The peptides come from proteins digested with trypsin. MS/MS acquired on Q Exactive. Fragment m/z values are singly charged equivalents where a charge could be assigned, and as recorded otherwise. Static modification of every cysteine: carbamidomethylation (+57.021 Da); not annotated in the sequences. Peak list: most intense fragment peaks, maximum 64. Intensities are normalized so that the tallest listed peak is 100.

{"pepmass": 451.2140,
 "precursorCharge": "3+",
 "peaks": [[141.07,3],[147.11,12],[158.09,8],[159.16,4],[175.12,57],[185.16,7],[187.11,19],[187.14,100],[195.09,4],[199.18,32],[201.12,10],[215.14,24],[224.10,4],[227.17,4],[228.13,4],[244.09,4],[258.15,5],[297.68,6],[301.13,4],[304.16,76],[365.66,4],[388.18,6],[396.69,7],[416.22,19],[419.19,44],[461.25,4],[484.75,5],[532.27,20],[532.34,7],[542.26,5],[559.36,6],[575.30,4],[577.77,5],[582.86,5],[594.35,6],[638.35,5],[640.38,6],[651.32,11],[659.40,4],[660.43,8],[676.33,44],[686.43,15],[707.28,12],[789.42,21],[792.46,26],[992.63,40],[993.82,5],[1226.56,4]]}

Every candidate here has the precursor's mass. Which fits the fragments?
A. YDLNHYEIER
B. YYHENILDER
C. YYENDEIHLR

The answer is B, YYHENILDER.

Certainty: firm, 99%
Labelled peaks: y1-NH3+ 158.09 | y1+ 175.12 | y2+ 304.16 | y3+ 419.19 | y4+ 532.27 | b5+ 707.28